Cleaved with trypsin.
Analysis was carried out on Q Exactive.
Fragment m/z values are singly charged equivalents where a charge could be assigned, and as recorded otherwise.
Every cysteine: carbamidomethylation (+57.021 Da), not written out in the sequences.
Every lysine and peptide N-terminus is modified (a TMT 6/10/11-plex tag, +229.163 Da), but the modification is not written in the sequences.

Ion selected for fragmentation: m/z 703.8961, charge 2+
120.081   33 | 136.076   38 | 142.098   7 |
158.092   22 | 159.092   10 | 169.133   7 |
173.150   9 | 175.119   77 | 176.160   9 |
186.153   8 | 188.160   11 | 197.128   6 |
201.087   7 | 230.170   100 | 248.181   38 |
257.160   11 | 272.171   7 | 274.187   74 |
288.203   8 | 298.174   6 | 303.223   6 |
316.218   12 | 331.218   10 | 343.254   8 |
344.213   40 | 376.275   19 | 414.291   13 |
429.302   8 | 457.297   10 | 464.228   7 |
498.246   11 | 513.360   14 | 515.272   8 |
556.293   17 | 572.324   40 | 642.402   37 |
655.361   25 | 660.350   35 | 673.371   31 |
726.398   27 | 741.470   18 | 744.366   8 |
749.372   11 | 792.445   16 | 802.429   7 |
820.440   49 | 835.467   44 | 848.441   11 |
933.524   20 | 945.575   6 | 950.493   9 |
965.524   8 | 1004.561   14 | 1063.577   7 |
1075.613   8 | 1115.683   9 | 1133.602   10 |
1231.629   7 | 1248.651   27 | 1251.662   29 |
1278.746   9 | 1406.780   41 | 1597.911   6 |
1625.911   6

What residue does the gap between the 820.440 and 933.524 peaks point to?
They sit 113.084 apart, and that matches leucine or isoleucine (L/I) (residue mass 113.084).

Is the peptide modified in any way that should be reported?
No.

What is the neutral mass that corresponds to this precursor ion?
From (m/z − 1.00728) × 2 we get 1405.778 Da.

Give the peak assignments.
immonium F = 120.081, y1-NH3 = 158.092, y1 = 175.119, int. AE = 201.087, tag ion = 230.170, y2-NH3 = 257.160, y2 = 274.187, a1 = 316.218, b1 = 344.213, a2 = 429.302, b2 = 457.297, b3 = 572.324, b4-H2O = 655.361, b4 = 673.371, a5 = 792.445, b5-H2O = 802.429, b5 = 820.440, y7 = 835.467, b6 = 933.524, y8 = 950.493, b7 = 1004.561, y9 = 1063.577, b8 = 1133.602, precursor = 1406.780

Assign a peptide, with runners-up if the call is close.
- NLDTFLAEVR (high, 99%)

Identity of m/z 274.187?
Assignment for m/z 274.187: y2, i.e. the last 2 residues (VR), charge 1+.

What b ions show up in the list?
b1, b2, b3, b4, b5, b6, b7 and b8.